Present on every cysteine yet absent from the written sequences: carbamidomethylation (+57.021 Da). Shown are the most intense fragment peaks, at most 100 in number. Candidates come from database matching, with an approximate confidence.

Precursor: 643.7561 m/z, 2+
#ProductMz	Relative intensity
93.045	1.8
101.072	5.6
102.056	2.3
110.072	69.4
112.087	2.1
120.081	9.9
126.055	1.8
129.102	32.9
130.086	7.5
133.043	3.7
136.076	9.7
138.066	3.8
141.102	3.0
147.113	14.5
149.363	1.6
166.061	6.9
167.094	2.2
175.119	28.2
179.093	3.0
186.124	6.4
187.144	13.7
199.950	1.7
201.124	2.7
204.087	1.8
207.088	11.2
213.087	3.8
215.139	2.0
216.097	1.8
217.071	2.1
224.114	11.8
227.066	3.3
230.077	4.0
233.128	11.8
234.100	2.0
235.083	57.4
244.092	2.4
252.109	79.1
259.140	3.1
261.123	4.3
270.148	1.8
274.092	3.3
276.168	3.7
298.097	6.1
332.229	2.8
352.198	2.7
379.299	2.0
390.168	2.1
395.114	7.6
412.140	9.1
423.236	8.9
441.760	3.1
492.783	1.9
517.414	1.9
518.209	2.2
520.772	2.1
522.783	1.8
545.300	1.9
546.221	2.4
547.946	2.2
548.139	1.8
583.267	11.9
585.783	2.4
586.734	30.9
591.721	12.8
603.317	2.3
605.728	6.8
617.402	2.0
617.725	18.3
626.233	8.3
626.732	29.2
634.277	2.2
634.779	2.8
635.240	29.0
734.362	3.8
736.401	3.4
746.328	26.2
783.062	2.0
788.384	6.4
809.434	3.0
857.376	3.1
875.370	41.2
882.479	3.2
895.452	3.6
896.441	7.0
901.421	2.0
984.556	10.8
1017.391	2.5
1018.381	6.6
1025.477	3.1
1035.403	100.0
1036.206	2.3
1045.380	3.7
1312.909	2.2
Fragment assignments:
ion	m/z
y1 +R	175.119
y2 +T	276.168
y3 +F	423.236
y4 +C	583.267
y5 +Y	746.328
y6 +E	875.370
y7 +C	1035.403
y7 2+	518.209
y8 2+ +H	586.734
b2 +NH	252.109
b3 +C	412.140
y2-NH3	259.140
y7-H2O	1017.391
y7-NH3	1018.381
b2-H2O	234.100
b2-NH3	235.083
b3-NH3	395.114
a2	224.114
prec-NH3 2+	635.240
int HC	298.097
imm(E)	102.056
imm(H)	110.072
imm(R-NH3)	112.087
imm(F)	120.081
imm(C(cam))	133.043
imm(Y)	136.076
Best hit: NHCEYCFTR
Estimated probability: 99%
Precursor mass error: +0.6 ppm; Explained intensity: 63%; Protein: N-lysine methyltransferase SMYD2 (SMYD2, Q9NRG4); Organism: Homo sapiens; Observed mass: 1285.498 Da

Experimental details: The sample originates from Homo sapiens. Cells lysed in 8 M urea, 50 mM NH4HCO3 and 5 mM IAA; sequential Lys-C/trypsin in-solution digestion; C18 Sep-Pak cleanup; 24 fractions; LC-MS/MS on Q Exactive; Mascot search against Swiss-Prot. Experimental condition: run type: fraction series; strain: Hep3B; material: cells; health: hepatocellular carcinoma; method: Q Exactive, data-dependent LC-MS/MS; fraction: fraction 22. Peptide fragmentation: HCD.